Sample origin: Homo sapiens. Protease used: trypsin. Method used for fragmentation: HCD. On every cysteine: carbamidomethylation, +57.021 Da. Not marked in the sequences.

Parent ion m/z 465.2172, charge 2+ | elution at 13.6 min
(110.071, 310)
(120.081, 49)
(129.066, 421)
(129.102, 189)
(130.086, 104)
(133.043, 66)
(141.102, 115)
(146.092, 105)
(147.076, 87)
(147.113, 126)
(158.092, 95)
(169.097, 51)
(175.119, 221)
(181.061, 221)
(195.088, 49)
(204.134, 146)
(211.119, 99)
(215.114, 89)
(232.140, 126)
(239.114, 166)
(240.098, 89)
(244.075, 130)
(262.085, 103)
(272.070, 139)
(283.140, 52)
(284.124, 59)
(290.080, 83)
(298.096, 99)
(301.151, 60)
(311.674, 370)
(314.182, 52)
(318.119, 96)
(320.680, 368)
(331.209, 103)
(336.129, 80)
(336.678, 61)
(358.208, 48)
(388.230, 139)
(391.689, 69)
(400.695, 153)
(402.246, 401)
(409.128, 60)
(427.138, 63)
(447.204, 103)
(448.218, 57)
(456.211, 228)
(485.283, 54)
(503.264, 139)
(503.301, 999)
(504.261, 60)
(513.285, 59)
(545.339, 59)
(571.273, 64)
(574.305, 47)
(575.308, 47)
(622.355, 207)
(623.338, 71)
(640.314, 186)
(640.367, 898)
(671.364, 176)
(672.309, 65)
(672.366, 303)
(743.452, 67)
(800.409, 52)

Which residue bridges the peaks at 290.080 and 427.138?
The residue mass of histidine (H) is 137.059, which matches the gap of 137.058.

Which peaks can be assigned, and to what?
175.119 (y1), 232.140 (y2), 331.209 (y3), 402.246 (y4), 320.680 (y6(2+)), 400.695 (y7(2+)), 290.080 (b2), 427.138 (b3), 158.092 (y1-NH3), 215.114 (y2-NH3), 314.182 (y3-NH3), 485.283 (y5-H2O), 311.674 (y6-H2O(2+)), 391.689 (y7-H2O(2+)), 272.070 (b2-H2O), 409.128 (b3-H2O), 262.085 (a2), 456.211 (parent-H2O(2+)), 211.119 (int(HT-CO)), 239.114 (int(HT)), 298.096 (int(CH)), 110.071 (immonium H), 133.043 (immonium C(cam))

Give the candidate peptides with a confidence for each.
(ac)-SCHTAVGR
How sure: very strong, 99%
Could also be: none found

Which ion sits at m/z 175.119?
The peak at m/z 175.119 belongs to y1, i.e. the last residue (R), charge 1+.